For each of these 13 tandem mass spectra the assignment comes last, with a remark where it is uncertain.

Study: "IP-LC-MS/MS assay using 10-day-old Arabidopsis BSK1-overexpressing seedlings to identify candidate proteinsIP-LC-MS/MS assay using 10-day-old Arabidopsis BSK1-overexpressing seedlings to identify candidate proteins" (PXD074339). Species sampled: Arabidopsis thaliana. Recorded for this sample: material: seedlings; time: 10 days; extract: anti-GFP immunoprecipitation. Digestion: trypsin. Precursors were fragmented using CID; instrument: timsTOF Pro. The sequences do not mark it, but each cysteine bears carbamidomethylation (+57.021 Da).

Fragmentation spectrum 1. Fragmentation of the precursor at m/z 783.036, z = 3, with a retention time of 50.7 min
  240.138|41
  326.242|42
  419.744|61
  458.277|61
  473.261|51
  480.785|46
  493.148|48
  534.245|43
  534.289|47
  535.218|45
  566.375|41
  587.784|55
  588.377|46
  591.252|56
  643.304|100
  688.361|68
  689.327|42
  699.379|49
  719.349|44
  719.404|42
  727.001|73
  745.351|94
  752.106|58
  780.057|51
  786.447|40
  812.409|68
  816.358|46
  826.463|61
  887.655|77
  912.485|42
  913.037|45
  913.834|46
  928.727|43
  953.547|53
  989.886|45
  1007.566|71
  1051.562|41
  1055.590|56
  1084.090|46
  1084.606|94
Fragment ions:
* 458.277 = y4+
* 745.351 = y7+
* 812.409 = b8+
Suggested sequence: GLGLCPDVNFTEVEAGDDSVPR (about even)
Neutral mass: 2346.086 Da

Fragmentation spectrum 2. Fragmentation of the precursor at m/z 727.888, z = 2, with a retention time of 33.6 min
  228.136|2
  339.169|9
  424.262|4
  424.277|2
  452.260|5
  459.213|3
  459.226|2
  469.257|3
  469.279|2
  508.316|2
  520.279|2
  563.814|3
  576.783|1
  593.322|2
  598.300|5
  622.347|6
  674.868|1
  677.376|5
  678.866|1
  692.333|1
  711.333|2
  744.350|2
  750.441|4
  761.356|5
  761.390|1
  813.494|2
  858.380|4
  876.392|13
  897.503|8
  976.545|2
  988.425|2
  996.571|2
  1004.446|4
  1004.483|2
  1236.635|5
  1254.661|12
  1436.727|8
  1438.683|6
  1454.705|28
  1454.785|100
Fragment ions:
* 459.213 = b4+
* 750.441 = y6+
* 897.503 = y7+
* 996.571 = y8+
* 1254.661 = y10+
* 1454.785 = p+
Suggested sequence: TVEEVFKDFKGR (highly likely)
Modified residues: none
Formula: C66H103N17O20
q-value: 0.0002
Neutral mass: 1453.761 Da

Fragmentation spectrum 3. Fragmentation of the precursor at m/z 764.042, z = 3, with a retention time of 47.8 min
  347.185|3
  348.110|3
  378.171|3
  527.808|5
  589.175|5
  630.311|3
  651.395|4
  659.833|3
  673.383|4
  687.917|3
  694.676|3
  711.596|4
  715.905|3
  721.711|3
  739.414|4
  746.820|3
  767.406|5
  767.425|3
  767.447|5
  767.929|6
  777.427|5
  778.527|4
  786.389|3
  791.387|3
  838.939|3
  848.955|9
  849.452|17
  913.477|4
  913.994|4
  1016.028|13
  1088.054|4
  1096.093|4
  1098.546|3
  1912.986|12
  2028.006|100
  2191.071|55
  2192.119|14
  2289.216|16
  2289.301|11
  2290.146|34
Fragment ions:
* 378.171 = b3+
* 767.425 = y12++
* 767.929 = y12++ isotope
* 777.427 = y6+
* 848.955 = y13++
* 849.452 = y13++ isotope
* 913.477 = y14++
* 1912.986 = y15+
* 2028.006 = y16+
* 2191.071 = y17+
* 2290.146 = p+
Suggested sequence: VYDSEYCDILRVPFRTEK (highly likely)
Modified residues: only the fixed ones
Formula: C102H156N26O32S
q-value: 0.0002
Neutral mass: 2289.104 Da

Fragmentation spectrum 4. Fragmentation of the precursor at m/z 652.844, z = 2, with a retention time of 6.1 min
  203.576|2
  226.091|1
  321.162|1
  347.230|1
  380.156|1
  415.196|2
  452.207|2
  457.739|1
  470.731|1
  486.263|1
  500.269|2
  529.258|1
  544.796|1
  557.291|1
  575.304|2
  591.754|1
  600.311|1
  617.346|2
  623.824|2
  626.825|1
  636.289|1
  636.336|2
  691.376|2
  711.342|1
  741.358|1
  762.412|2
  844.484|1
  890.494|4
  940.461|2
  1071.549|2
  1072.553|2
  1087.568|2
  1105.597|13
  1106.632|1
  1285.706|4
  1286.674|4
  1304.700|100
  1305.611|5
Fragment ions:
* 347.230 = y3+
* 415.196 = b4+
* 470.731 = b9-H2O++
* 544.796 = y10-NH3++
* 691.376 = y6+
* 711.342 = b7-NH3+
* 762.412 = y7+
* 890.494 = y8+
* 940.461 = b9-H2O+
* 1071.549 = b10+
* 1072.553 = b10+ isotope
* 1087.568 = y10-H2O+
* 1105.597 = y10+
Suggested sequence: AQSQKANETISK (highly likely)
Modified residues: none
Formula: C53H93N17O21
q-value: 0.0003
Protein match: Protein THYLAKOID FORMATION 1, chloroplastic (THF1, Q9SKT0)
Neutral mass: 1303.673 Da

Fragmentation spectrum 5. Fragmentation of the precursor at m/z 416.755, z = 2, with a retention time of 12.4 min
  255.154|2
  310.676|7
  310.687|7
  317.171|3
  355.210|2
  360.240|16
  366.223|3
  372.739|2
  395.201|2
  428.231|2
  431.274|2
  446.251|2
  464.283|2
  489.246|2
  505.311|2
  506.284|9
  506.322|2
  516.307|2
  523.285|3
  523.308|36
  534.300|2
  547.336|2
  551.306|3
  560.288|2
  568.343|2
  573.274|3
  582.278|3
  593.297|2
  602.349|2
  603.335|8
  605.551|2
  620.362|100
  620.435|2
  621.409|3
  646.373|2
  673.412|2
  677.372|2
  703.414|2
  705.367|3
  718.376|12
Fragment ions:
* 310.676 = y5++
* 360.240 = y3+
* 523.308 = y4+
* 603.335 = y5-NH3+
* 620.362 = y5+
Suggested sequence: VLPYGKR (more likely than not)
Neutral mass: 831.495 Da

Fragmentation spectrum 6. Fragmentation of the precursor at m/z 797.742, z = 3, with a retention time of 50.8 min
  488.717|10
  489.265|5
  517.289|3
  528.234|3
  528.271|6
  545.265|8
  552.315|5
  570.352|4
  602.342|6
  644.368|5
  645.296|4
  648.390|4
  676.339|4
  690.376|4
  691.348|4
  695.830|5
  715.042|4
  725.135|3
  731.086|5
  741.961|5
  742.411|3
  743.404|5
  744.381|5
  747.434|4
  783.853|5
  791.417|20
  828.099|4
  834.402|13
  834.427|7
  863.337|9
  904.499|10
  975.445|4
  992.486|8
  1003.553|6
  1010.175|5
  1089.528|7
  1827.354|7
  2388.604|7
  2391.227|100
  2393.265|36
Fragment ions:
* 488.717 = b8++
* 528.234 = b4+
* 545.265 = b9++
* 645.296 = b11++
* 744.381 = b13++
* 791.417 = y7+
* 863.337 = b7+
* 904.499 = y8+
* 1003.553 = y9+
* 1089.528 = b9+
Suggested sequence: HFDQYGDILEAVVITDKNTGR (highly likely)
Modified residues: none
Formula: C105H163N29O35
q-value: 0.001
Neutral mass: 2390.204 Da

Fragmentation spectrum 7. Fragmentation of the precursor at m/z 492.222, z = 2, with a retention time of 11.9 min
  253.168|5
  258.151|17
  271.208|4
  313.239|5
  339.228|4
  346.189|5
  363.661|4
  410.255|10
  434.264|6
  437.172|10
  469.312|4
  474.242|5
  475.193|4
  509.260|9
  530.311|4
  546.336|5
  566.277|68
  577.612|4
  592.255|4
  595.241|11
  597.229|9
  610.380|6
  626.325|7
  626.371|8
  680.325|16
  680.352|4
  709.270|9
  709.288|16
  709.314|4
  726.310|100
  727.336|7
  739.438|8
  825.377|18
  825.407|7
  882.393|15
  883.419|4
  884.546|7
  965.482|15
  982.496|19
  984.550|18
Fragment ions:
* 258.151 = b3+
* 346.189 = y3+
* 363.661 = y6++
* 509.260 = y4+
* 566.277 = y5+
* 709.270 = y6-NH3+
* 726.310 = y6+
* 825.377 = y7+
* 882.393 = y8+
Suggested sequence: TGVCGYGNR (almost certain)
Modified residues: only the fixed ones
Formula: C39H62N14O14S
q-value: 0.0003
Protein match: Zinc finger CCCH domain-containing protein 32 (At2g47850, Q84W91)
Neutral mass: 982.429 Da

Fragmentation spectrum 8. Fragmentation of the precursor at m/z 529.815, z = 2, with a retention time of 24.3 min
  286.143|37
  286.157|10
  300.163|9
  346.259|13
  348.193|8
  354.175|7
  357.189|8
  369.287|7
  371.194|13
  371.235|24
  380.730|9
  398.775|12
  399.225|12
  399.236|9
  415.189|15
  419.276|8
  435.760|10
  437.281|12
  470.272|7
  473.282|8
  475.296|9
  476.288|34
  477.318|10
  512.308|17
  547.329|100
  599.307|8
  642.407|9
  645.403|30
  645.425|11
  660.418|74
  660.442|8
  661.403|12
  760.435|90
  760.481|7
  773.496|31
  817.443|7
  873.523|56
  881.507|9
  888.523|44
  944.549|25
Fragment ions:
* 286.143 = b3+
* 371.235 = a4+
* 399.225 = b4+
* 435.760 = y9-H2O++
* 476.288 = y5+
* 512.308 = b5+
* 547.329 = y6+
* 660.418 = y7+
* 773.496 = y8+
* 888.523 = y9+
Suggested sequence: GIDLIAGGKSK (almost certain)
Modified residues: none
Formula: C46H83N13O15
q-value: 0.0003
Neutral mass: 1057.615 Da

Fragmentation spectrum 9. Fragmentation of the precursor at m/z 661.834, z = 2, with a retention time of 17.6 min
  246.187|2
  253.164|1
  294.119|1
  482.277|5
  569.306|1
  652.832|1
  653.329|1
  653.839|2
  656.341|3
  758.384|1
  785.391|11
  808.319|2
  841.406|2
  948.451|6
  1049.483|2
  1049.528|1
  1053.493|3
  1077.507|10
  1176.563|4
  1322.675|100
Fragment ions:
* 246.187 = y2+
* 253.164 = b2-NH3+
* 482.277 = b4+
* 569.306 = b5+
* 652.832 = p-H2O++
* 653.329 = p-NH3++
* 656.341 = b6+
* 785.391 = b7+
* 841.406 = y7+
* 948.451 = b8+
* 1053.493 = y9+
* 1077.507 = b9+
* 1176.563 = b10+
* 1322.675 = p+
Suggested sequence: IRPDSSEYEVK (almost certain)
Modified residues: none
Formula: C57H91N15O21
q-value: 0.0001
Neutral mass: 1321.653 Da

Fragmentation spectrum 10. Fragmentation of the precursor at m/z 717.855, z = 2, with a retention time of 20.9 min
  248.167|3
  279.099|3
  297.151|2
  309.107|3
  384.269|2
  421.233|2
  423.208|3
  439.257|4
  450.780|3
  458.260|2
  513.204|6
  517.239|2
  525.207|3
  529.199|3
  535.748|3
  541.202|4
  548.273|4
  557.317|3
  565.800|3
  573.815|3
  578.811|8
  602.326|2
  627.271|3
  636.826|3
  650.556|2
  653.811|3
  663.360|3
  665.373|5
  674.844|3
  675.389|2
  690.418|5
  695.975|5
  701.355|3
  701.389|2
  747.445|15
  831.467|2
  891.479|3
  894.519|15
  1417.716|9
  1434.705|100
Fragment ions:
* 248.167 = y2+
* 279.099 = b2+
* 439.257 = y8-NH3++
* 513.204 = a4+
* 541.202 = b4+
* 578.811 = y10++
* 690.418 = y6+
* 747.445 = y7+
* 894.519 = y8+
* 1434.705 = p+
Suggested sequence: YDDFFGGKKETK (highly likely)
Modified residues: none
Formula: C66H95N15O21
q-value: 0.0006
Neutral mass: 1433.695 Da

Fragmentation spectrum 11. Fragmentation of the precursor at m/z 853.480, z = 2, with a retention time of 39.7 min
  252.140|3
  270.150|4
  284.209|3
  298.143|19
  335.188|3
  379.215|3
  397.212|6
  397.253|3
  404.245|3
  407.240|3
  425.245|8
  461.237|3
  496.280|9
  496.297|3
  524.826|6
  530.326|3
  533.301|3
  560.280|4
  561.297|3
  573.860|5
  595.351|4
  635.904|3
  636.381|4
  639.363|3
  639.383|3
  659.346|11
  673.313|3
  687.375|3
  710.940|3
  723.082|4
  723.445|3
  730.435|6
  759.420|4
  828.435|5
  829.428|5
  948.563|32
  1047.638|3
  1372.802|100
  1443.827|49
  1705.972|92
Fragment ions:
* 298.143 = int. APE
* 397.212 = int. VAPE
* 425.245 = int. PEVV
* 533.301 = b10-NH3++
* 560.280 = b5+
* 573.860 = y11++
* 659.346 = b6+
* 948.563 = y9+
* 1047.638 = y10+
* 1372.802 = y13+
* 1443.827 = y14+
* 1705.972 = p+
Suggested sequence: YVAPEVVPVKYGGLSK (highly likely)
Modified residues: none
Formula: C81H128N18O22
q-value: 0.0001
Neutral mass: 1704.945 Da

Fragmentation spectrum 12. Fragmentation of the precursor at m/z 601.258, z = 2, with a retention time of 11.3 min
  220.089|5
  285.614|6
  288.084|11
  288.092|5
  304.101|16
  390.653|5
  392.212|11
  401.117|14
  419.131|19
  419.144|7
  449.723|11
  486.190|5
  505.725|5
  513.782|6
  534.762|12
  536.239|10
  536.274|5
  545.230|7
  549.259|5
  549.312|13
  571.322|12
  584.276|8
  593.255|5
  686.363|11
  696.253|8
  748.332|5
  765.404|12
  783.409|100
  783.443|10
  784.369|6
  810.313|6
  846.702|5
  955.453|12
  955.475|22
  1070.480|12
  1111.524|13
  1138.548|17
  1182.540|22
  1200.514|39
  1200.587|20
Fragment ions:
* 288.084 = int. DGD
* 304.101 = b3+
* 392.212 = y7++
* 401.117 = b4-H2O+
* 419.131 = b4+
* 449.723 = y8++
* 571.322 = y5+
* 686.363 = y6+
* 765.404 = y7-H2O+
* 783.409 = y7+
* 955.453 = y9+
* 1070.480 = y10+
Suggested sequence: MDGDPDSSHLK (almost certain)
Modified residues: none
Formula: C48H76N14O20S
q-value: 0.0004
Neutral mass: 1200.501 Da

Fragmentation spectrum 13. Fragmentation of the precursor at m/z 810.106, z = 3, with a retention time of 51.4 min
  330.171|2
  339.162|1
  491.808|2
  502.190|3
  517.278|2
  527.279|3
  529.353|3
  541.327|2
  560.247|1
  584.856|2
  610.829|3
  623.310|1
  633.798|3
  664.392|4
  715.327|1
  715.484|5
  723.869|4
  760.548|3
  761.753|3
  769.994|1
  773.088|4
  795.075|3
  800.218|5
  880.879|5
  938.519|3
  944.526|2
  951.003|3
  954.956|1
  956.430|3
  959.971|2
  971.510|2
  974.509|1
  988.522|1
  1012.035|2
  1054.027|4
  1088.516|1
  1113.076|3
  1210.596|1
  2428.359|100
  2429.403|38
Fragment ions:
* 491.808 = y9++
* 529.353 = y5+
* 584.856 = y10++
* 723.869 = b13++
* 944.526 = y16++
Suggested sequence: LIEGAGHLPQEDWPEKVVAALR (about even)
Neutral mass: 2427.296 Da